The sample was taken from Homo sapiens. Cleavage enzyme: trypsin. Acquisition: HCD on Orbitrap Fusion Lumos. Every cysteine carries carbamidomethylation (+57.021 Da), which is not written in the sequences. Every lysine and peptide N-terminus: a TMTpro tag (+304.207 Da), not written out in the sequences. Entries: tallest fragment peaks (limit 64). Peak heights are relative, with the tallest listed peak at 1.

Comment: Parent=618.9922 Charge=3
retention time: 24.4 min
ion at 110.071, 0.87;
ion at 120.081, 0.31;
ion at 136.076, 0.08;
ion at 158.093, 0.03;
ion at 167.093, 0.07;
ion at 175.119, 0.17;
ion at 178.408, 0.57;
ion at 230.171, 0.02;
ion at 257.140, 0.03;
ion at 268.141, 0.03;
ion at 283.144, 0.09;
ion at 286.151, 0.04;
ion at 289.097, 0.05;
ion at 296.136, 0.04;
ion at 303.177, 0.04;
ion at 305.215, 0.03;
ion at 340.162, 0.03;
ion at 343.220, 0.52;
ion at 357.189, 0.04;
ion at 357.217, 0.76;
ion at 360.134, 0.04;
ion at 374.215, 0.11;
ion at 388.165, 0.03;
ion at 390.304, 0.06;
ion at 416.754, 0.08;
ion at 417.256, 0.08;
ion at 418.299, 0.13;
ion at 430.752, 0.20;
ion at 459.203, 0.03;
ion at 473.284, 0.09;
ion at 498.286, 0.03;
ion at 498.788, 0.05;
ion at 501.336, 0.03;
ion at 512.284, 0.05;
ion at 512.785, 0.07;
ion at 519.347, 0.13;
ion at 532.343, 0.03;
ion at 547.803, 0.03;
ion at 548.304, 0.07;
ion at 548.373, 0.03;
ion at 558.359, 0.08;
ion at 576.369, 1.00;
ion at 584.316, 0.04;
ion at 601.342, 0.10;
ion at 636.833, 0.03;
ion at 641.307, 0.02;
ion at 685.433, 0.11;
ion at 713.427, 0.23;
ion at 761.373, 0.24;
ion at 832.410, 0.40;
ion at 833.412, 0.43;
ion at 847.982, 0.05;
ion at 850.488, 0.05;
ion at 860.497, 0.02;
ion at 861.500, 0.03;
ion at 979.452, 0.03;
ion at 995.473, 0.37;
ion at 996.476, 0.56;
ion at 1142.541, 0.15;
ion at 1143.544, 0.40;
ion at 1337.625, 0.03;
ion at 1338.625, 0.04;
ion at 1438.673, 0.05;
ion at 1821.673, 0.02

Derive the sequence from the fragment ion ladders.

Charge 3+ and m/z 618.9922 put the neutral mass of the precursor at 1853.955 Da.

y ladder from the C-terminus, baseline water + proton = 19.018:
y1 175.119: +156.101 = R
y2 303.177: +128.058 = Q
y3 374.215: +71.038 = A
y4 473.284: +99.069 = V
y5 601.342: +128.058 = Q
y6 761.373: +160.031 = C(+57.02)
y7 832.410: +71.037 = A
y8 995.473: +163.063 = Y
y9 1142.541: +147.068 = F
Gap between the last y ion and the whole peptide (MH+): 712.42 = an unread stretch

b ladder, starting at 1.007 for a proton, read from the N-terminus:
b1 418.299: +417.292 = L/I with the terminal +304.21
b2 519.347: +101.048 = T
b3 576.369: +57.022 = G
b4 713.427: +137.058 = H
b5 860.497: +147.070 = F

With a calculated mass of 1853.953 Da, ITGHFYACQVAQR is the matched peptide. The mass differences alone cannot distinguish L from I.

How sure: 99%
Peak labels: {"b_3": 576.369, "imm. H": 110.071, "b_4²⁺": 357.217, "y_7 isotope": 833.412, "y_7": 832.410, "y_8": 995.473, "imm. F": 120.081, "y_6": 761.373, "b_4": 713.427, "b_5²⁺": 430.752, "y_1": 175.119, "y_9": 1142.541, "b_2": 519.347, "b_1": 418.299, "a_4": 685.433, "y_3": 374.215, "y_5": 601.342, "y_4": 473.284, "imm. Y": 136.076, "b_3-H2O": 558.359, "b_6²⁺ isotope": 512.785, "a_1": 390.304, "b_6²⁺": 512.284, "internal CQ": 289.097, "y_2-NH3": 286.151, "internal ACQ": 360.134, "y_3-NH3": 357.189, "internal TGH": 296.136, "y_5-NH3": 584.316, "y_2": 303.177, "b_7²⁺": 547.803, "internal ACQV": 459.203, "internal CQV": 388.165, "y_1-NH3": 158.093, "whole tag": 305.215, "b_2-H2O": 501.336, "a_3": 548.373, "b_5": 860.497}